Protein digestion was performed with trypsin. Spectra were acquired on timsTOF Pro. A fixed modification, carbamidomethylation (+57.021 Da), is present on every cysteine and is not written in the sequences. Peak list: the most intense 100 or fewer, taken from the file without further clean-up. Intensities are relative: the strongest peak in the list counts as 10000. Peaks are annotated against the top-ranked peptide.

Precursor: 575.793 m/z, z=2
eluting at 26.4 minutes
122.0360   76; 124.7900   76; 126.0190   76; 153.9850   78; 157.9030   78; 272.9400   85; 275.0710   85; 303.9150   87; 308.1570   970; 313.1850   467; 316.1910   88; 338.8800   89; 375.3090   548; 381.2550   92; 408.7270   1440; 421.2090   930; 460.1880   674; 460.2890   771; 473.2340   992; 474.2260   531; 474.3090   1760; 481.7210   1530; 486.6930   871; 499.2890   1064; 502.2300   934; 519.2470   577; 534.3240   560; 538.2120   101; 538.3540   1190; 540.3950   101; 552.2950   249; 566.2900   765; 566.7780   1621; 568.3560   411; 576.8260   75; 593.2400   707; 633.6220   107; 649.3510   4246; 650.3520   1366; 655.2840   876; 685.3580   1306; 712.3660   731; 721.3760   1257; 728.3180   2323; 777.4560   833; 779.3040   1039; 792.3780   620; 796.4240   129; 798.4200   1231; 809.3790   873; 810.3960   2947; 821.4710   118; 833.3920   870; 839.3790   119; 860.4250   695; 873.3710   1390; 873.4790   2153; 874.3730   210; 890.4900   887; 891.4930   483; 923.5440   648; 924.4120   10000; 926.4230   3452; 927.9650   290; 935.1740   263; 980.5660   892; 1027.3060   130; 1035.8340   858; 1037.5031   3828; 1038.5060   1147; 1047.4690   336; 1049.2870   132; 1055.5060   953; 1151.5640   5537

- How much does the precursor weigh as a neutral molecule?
  In daltons, 1149.571, from (m/z − 1.00728) × 2.

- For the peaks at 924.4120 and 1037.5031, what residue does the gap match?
  The separation is 113.0911, consistent with leucine or isoleucine (L/I) at residue mass 113.0841.

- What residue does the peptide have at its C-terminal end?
  Lysine (K)

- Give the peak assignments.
  552.2950 y4, 649.3510 y5 +P, 809.3790 y6 +C, 924.4120 y7 +D, 1037.5031 y8 +L, 519.2470 y8 2+, 502.2300 b4, 712.3660 b6 +PL, 421.2090 y3-H2O, 566.7780 p-H2O 2+, 650.3520 y5 M+1, 1038.5060 y8 M+1

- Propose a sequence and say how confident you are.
  LLDCPLEYK - 99%

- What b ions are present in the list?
  b4 and b6.

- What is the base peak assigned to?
  You are looking at y7 at m/z 924.4120, which corresponds to the last 7 residues (DCPLEYK), charge 1+.

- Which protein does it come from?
  T-complex protein 1 subunit gamma (PDIGIT_LOCUS15682, A0A9W4UUU2), residues 242 to 250.